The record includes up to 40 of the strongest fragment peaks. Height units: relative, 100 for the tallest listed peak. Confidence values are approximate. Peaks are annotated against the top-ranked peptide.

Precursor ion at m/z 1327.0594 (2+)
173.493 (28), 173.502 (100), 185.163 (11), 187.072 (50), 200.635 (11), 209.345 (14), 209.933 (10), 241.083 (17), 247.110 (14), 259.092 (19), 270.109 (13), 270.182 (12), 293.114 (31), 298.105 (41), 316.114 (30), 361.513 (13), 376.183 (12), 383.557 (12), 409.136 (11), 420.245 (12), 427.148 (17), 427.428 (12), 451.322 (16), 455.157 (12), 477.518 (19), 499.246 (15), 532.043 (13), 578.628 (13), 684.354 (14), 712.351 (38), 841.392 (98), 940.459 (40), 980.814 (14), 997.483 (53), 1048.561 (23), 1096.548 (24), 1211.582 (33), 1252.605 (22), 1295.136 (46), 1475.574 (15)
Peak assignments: 293.11: y2-H2O+, 298.11: int(EGE-H2O), 316.11: int(EGE), 420.25: b1+, 684.35: a3+, 712.35: b3+, 841.39: b4+, 940.46: b5+, 997.48: b6+, 1096.55: b7+, 1211.58: b8+
Call: [+304.2071]-DYEEVGVDSVEGEGEEEGEEY
Confidence: 0.90
Mods: a TMTpro tag on the N-terminus; Chemical formula: C105[13C]7H162N22[15N]2O50; Precursor error: -0.2 ppm; Explained intensity: 41%; Bonds covered: 7 of 20; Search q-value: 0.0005; Order taken from the database: Y2-E3, S9-Y21

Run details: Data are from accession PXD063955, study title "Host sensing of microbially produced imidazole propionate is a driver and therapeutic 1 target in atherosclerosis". The sample originates from Mus musculus. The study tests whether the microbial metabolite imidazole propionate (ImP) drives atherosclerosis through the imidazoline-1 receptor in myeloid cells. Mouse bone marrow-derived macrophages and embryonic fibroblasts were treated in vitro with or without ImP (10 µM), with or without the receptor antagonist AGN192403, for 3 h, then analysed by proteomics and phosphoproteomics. The protein sample was treated with trypsin for digestion. Instrument and fragmentation method: Orbitrap Fusion, HCD.